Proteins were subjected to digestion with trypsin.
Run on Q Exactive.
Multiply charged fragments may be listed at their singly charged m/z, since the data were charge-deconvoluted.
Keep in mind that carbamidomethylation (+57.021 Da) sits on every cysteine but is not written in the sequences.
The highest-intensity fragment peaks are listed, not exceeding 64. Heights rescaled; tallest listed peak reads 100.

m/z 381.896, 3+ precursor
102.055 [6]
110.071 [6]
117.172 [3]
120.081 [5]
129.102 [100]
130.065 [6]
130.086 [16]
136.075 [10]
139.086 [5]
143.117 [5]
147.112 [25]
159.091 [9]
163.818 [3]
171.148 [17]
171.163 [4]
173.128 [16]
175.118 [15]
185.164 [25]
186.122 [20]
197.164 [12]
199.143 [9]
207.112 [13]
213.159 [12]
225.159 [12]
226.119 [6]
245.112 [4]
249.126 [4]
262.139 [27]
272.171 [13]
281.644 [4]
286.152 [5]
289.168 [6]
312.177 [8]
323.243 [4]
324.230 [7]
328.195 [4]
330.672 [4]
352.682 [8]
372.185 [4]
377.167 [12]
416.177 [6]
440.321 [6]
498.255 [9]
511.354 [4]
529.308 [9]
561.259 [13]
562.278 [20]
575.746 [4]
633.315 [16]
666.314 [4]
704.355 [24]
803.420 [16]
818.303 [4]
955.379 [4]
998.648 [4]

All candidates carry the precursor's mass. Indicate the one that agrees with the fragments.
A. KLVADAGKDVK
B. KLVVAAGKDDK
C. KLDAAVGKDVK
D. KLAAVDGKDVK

KLVVAAGKDDK, choice B. Per candidate, the matched b and y ions number 3 for A, 11 for B, 2 for C and 2 for D.

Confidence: high
Ion assignments: 129.10 (y1-18), 262.14 (y2), 147.11 (y1), 704.36 (y7), 562.28 (y5), 633.32 (y6), 130.09 (y1-17), 803.42 (y8), 225.16 (b2-17), 377.17 (y3), 352.68 (y7(2+)), 324.23 (b3-17), 416.18 (internal GKDD), 440.32 (b4), 511.35 (b5), 323.24 (b3-18), 372.19 (internal AGKD), 328.20 (internal AAGK), 245.11 (y2-17), 281.64 (y5(2+))